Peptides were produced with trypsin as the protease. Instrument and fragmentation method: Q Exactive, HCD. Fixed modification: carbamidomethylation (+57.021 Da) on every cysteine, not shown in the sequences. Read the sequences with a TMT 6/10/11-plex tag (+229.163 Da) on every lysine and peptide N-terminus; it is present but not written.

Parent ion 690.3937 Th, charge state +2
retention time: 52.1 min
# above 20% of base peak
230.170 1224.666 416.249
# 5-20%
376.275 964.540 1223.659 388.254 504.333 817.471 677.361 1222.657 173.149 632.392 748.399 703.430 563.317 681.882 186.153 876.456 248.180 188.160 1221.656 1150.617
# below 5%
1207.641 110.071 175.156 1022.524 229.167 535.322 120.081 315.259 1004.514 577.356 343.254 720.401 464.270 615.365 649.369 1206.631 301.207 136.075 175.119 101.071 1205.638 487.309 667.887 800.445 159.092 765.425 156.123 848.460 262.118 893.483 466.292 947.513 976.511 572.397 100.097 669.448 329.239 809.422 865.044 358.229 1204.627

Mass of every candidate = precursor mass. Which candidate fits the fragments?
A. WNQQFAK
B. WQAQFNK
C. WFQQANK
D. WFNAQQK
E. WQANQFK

WFNAQQK, candidate D. b and y ions that find a matching peak: 4 for A, 4 for B, 6 for C, 12 for D and 4 for E.

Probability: 99%
Peak assignments: 376.275 -> y1 | 504.333 -> y2 | 632.392 -> y3 | 703.430 -> y4 | 817.471 -> y5 | 964.540 -> y6 | 416.249 -> b1 | 563.317 -> b2 | 677.361 -> b3 | 748.399 -> b4 | 876.456 -> b5 | 1004.514 -> b6 | 487.309 -> y2-NH3 | 615.365 -> y3-NH3 | 800.445 -> y5-NH3 | 947.513 -> y6-NH3 | 388.254 -> a1 | 535.322 -> a2 | 649.369 -> a3 | 720.401 -> a4 | 848.460 -> a5 | 681.882 -> parent-NH3++ | 101.071 -> imm Q | 120.081 -> imm F | 159.092 -> imm W | 230.170 -> cleaved tag